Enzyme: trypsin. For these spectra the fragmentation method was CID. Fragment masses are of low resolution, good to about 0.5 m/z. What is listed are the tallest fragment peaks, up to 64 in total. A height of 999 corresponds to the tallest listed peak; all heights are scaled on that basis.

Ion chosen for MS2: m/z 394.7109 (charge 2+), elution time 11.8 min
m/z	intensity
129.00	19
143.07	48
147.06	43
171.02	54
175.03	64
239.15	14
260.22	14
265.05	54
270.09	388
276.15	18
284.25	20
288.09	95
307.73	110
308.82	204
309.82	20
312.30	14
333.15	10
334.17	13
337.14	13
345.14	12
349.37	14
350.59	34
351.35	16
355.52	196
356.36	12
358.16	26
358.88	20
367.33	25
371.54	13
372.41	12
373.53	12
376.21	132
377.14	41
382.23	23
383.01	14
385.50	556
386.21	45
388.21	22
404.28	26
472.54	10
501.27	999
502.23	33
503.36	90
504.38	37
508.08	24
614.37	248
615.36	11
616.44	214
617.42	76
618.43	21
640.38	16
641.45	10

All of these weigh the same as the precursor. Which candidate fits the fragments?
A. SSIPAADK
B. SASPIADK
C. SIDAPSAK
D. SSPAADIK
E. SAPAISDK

A fits best.

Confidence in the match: 0.99
Fragment assignments: 175.03 (b2); 270.09 (b3-H2O); 288.09 (b3); 307.73 (y6²⁺); 367.33 (b4-H2O); 385.50 (prec-H2O²⁺); 404.28 (y4); 501.27 (y5); 502.23 (y5+i); 614.37 (y6); 615.36 (y6+i)